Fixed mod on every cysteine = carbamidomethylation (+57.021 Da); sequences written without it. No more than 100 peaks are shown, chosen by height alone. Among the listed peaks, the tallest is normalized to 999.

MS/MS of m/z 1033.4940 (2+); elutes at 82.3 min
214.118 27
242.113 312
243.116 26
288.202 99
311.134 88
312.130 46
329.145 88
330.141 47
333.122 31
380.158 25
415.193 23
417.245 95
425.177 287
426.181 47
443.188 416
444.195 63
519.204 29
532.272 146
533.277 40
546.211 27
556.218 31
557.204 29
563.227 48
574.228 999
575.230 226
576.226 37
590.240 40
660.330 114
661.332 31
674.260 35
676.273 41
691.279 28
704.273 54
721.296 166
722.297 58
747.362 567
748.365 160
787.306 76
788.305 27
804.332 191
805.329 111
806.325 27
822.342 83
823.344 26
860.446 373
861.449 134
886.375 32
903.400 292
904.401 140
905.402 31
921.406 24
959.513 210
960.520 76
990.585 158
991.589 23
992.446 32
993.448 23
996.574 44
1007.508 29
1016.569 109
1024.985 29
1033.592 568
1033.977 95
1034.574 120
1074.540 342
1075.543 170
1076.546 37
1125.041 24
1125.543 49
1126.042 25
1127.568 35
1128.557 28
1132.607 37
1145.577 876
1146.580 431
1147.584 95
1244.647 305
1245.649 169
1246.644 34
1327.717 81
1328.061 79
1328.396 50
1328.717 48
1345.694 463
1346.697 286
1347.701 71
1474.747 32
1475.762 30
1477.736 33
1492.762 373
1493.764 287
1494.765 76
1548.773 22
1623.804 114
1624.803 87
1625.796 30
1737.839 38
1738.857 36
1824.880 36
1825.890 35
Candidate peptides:
1. (ac)-AQSNMFTVADVLSQDELR (prob. 99%)
Mass error: -2.5 ppm
Matched intensity: 84%
Bonds covered: 15 of 17
Organism: Homo sapiens
Measured neutral mass: 2064.973 Da
Residues the ladder does not order: A1-Q2, L17-R18
Interpreted peaks: 574.228 b5, 1145.577 y10, 747.362 y6, 1345.694 y12, 1146.580 y10+i, 443.188 b4, 860.446 y7, 1492.762 y13, 1074.540 y9, 242.113 b2, 1244.647 y11, 903.400 b8-H2O, 1493.764 y13+i, 425.177 b4-H2O, 1346.697 y12+i, 575.230 b5+i, 959.513 y8, 804.332 b7-H2O, 1075.543 y9+i, 1245.649 y11+i, 721.296 b6, 748.365 y6+i, 532.272 y4, 904.401 b8-H2O+i, 861.449 y7+i, 660.330 y5, 1623.804 y14, 805.329 b7-H2O+i, 288.202 y2, 417.245 y3, 1147.584 y10+2i, 311.134 b3-H2O, 329.145 b3, 1624.803 y14+i, 822.342 b7, 960.520 y8+i, 1494.765 y13+2i, 1347.701 y12+2i, 444.195 b4+i, 722.297 b6+i, 704.273 b6-NH3, 330.141 internal QSN, 426.181 b4-H2O+i, 312.130 internal QSN-H2O, 533.277 y4+i, 1737.839 y15, 1076.546 y9+2i, 1738.857 y15+i, 1824.880 y16, 1127.568 y10-H2O, 1825.890 y16+i, 1246.644 y11+2i, 992.446 b9, 1474.747 y13-H2O, 905.402 b8-H2O+2i, 333.122 internal SNM, 556.218 b5-H2O, 661.332 y5+i, 1475.762 y13-H2O+i, 1625.796 y14+2i, 1024.985 precursor-NH3(2+), 557.204 b5-NH3, 1128.557 y10-NH3, 806.325 b7-H2O+2i, 214.118 a2, 243.116 b2+i, 823.344 b7+i, 921.406 b8, 993.448 b9+i, 415.193 a4

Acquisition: Organism of origin: Homo sapiens. Conditions of this sample: strain: BT-474; material: cultured breast cancer cells; extract: full proteome, hydrophilic strong anion exchange fractionation; fraction: 12. Fragmentation technique: HCD.